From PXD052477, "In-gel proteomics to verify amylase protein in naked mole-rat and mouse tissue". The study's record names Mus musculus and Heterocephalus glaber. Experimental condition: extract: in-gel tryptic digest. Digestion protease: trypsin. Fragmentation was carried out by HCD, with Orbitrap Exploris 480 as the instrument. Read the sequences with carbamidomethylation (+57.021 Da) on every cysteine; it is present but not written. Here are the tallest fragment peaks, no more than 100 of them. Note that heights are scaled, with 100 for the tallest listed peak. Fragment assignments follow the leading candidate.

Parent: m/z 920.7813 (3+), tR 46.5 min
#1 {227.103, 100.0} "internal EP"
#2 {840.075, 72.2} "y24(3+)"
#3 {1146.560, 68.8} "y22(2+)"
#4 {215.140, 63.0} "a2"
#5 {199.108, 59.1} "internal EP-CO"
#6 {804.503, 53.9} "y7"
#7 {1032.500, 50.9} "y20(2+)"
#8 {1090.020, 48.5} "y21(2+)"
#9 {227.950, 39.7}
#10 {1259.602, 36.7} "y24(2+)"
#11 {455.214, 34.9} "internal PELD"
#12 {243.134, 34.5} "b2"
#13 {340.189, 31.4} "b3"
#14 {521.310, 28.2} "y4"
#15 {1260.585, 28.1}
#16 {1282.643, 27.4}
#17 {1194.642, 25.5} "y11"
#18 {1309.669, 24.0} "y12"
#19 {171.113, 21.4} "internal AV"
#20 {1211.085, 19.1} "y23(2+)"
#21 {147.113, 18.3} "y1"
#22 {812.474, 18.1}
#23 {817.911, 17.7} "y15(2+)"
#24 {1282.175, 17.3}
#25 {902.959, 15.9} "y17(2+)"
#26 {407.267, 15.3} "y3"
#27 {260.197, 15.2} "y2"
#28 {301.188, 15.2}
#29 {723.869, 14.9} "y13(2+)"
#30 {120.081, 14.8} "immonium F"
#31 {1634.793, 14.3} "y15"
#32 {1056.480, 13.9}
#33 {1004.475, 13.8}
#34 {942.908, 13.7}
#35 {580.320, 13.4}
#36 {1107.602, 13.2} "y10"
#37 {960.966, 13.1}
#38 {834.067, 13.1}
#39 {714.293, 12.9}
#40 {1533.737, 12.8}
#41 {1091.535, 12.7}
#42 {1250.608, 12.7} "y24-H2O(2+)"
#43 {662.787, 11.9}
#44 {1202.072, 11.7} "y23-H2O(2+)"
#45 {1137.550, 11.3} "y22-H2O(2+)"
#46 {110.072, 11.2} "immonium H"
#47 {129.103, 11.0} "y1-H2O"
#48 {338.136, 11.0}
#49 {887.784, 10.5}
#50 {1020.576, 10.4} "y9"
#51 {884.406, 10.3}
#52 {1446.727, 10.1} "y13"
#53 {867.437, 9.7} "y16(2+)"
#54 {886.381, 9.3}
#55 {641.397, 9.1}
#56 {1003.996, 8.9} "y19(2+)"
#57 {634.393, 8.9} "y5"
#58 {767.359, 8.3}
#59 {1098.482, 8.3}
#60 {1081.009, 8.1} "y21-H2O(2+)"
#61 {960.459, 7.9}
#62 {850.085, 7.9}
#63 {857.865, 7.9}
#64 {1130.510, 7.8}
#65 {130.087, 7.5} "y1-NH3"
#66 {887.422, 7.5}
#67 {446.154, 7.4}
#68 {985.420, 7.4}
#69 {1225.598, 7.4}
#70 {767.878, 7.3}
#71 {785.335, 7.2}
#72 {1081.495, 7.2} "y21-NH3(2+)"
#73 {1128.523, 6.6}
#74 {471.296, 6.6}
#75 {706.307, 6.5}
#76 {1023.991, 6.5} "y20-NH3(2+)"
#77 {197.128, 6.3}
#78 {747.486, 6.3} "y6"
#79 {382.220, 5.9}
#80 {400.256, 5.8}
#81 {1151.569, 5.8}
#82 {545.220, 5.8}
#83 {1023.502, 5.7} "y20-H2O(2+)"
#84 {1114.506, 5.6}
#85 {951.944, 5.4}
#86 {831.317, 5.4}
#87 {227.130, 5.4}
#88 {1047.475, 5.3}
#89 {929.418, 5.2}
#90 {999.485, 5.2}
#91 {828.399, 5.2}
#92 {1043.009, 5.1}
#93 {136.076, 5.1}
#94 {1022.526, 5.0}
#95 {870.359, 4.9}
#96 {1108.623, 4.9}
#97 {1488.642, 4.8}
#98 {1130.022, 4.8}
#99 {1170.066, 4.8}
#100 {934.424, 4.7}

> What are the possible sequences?
IEPELDGSDAVTSHDSSTN(deam)GLINFIK 98%